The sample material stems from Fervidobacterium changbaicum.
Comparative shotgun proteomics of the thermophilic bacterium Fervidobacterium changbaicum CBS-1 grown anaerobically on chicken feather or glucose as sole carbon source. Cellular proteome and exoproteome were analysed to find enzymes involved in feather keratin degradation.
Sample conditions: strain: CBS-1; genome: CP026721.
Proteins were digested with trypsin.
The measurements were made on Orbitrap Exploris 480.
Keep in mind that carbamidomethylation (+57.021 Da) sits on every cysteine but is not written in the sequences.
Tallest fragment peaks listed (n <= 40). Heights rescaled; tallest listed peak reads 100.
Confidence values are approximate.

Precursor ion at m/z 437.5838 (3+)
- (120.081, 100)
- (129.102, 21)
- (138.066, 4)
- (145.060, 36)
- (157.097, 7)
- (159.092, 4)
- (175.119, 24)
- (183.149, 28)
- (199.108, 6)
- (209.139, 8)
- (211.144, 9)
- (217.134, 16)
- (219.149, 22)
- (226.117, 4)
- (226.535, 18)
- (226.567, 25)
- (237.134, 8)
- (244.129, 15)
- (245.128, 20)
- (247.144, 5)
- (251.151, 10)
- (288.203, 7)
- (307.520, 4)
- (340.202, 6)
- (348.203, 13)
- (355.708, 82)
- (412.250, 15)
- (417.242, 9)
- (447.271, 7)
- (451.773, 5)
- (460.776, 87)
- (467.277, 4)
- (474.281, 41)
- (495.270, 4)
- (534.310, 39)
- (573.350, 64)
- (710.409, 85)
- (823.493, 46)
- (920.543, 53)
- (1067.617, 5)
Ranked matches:
1. SGVFPLHVWLR [confident]
Modified residues: none
Chemical formula: C64H95N17O13
Mass error: +0.0 ppm
Backbone bonds with an ion: 9 of 10
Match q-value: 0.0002
Organism: Fervidobacterium changbaicum
Precursor neutral mass: 1309.730 Da
Stretches of unproven order: S1-G2
Matched peaks: 175.119 y1, 288.203 y2, 474.281 y3, 573.350 y4, 710.409 y5, 355.708 y5 2+, 823.493 y6, 412.250 y6 2+, 920.543 y7, 460.776 y7 2+, 1067.617 y8, 534.310 y8 2+, 145.060 b2, 244.129 b3, 226.117 b3-H2O, 129.102 internal GV-CO, 157.097 internal GV, 183.149 internal PL-CO, 209.139 internal HV-CO, 211.144 internal PL, 217.134 internal FP-CO, 219.149 internal VF-CO, 237.134 internal HV, 245.128 internal FP, 247.144 internal VF, 251.151 internal LH, 348.203 internal PLH, 447.271 internal PLHV, 495.270 internal FPLH, 120.081 imm F, 159.092 imm W